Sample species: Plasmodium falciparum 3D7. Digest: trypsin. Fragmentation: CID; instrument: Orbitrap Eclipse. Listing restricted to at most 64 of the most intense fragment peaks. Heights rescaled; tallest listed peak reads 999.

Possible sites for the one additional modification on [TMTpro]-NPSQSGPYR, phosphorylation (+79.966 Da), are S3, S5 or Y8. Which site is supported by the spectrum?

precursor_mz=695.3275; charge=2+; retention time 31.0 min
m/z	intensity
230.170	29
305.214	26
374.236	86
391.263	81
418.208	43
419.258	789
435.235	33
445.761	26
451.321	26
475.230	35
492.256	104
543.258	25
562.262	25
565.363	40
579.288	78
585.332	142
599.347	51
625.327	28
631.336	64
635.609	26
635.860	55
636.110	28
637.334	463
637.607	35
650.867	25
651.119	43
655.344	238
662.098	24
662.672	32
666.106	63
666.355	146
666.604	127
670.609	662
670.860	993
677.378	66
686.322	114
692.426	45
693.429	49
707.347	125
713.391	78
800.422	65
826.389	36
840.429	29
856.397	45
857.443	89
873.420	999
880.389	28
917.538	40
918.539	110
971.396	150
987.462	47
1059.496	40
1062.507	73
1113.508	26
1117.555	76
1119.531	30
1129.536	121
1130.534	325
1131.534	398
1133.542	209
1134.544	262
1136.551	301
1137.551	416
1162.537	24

The site is S3, and the peptide is written [TMTpro]-NPS[Phospho]QSGPYR. Looking at y5 at 579.288 and y6 at 707.347, the match is with S3, not with S5. There is a fit between y4 at 492.256, y5 at 579.288 and y6 at 707.347 and S3, and none between y4 at 492.256, y5 at 579.288 and y6 at 707.347 and Y8.

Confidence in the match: 0.99
Peak labels: whole tag 305.214, a1 391.263, y3-NH3 418.208, b1 419.258, y3 435.235, y4-NH3 475.230, y4 492.256, y5-NH3 562.262, y5 579.288, b3-H3PO4 585.332, p-H2O 2+ 686.322, y6 707.347, b4-H3PO4 713.391, b5-H3PO4 800.422, b6-H3PO4 857.443, y8-H3PO4 873.420, b5-H2O 880.389, y8 971.396, b8-H3PO4 1117.555